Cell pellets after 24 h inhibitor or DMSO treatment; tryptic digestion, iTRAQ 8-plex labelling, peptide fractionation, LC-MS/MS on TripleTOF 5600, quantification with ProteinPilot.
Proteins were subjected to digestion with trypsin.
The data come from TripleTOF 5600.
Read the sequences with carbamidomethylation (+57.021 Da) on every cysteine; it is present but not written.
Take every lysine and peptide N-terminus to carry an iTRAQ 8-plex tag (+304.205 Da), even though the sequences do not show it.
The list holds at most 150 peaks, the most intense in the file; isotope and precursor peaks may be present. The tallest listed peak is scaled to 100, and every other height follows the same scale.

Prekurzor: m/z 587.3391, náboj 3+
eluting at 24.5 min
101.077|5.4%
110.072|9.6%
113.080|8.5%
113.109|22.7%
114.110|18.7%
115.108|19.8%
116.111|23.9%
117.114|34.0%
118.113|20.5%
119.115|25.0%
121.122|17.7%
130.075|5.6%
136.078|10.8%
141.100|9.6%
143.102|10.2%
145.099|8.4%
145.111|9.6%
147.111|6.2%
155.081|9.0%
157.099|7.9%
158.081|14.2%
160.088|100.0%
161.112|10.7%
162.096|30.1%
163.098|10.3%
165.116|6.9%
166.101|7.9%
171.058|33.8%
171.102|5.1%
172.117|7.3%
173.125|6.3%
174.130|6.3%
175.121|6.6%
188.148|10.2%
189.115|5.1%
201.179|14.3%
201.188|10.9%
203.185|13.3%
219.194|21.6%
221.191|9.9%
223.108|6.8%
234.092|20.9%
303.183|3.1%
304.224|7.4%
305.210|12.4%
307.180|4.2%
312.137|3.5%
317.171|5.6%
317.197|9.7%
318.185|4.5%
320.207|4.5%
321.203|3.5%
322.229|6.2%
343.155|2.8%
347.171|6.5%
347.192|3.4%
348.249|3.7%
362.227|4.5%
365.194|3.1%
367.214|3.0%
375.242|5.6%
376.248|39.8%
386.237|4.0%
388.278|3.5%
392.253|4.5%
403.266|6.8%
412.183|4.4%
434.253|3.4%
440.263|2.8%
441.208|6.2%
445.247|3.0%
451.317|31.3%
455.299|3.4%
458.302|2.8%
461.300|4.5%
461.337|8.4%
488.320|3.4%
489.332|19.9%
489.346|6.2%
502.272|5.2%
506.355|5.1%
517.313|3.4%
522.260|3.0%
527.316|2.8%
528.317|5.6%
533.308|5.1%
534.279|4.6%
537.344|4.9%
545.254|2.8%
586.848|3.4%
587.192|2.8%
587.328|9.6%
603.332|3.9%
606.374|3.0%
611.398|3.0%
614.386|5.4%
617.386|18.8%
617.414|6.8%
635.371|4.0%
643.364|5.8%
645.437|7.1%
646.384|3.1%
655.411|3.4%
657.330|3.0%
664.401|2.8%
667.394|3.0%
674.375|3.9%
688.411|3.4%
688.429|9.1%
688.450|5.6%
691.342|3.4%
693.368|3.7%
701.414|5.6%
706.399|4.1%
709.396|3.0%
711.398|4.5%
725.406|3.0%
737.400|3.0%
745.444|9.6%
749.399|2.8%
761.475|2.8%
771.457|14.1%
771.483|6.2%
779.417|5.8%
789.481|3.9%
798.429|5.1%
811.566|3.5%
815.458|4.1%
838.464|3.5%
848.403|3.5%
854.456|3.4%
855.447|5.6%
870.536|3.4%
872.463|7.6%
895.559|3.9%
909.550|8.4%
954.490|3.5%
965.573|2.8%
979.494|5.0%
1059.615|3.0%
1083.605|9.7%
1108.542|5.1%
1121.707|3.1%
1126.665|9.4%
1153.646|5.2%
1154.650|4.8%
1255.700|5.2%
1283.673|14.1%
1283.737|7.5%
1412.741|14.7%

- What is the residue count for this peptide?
  Number of residues: 11.

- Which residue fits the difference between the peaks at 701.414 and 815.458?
  Observed difference: 114.044. Matching residue: asparagine (N). Residue mass: 114.043.

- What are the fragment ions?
  376.248 b1, 117.114 reporter, 451.317 y1, 119.115 reporter, 116.111 reporter, 113.109 reporter, 118.113 reporter, 489.332 b2, 115.108 reporter, 617.386 b3, 114.110 reporter, 121.122 reporter, 771.457 b5-H2O, 305.210 whole tag, 136.078 Imm-Y, 688.429 b4, 461.337 a2, 872.463 y5, 701.414 y3, 855.447 y5-NH3, 614.386 y2, 798.429 y4-NH3, 815.458 y4, 789.481 b5, 348.249 a1, 854.456 y5-H2O, 870.536 b6-H2O, 1059.615 b8

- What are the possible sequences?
  ALQATVGNSYK
Confidence: 0.99